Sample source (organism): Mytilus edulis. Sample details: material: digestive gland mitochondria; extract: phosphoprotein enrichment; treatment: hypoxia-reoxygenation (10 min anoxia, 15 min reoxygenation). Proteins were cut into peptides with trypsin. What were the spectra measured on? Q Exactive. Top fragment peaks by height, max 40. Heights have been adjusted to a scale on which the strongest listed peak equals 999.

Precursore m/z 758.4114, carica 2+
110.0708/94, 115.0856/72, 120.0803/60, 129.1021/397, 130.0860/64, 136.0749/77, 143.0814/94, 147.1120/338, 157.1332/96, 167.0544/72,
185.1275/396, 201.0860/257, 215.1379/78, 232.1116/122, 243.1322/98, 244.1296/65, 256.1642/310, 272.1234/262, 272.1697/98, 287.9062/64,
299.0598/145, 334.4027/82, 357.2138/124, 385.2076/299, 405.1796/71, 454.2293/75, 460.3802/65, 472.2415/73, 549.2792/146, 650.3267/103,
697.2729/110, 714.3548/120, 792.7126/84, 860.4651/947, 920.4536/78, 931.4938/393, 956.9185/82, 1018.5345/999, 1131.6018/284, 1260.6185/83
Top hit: IAAEISAPLTNC(+57.02)KK 0.99
Mods: carbamidomethylation on C12
Calculated monoisotopic mass: 1514.8127 Da
Bonds covered: 9 of 13
Protein match: FLOT (MEDL_56872, A0A8S3UFP1)
Organism: Mytilus edulis
Neutral mass: 1514.808 Da
Order not fixed by the main ion series: I1-A2, P8-L9, N11-K13
Annotated peaks: 115.0856 -> internal AA-CO; 129.1021 -> y1-H2O; 130.0860 -> y1-NH3; 143.0814 -> internal AA; 147.1120 -> y1; 157.1332 -> a2; 185.1275 -> b2; 201.0860 -> internal AE; 215.1379 -> internal LT; 243.1322 -> internal EI; 256.1642 -> b3; 272.1234 -> internal AAE; 357.2138 -> a4; 385.2076 -> b4; 549.2792 -> y4; 650.3267 -> y5; 714.3548 -> internal PLTNC(+57.02)K; 860.4651 -> y7; 931.4938 -> y8; 1018.5345 -> y9; 1131.6018 -> y10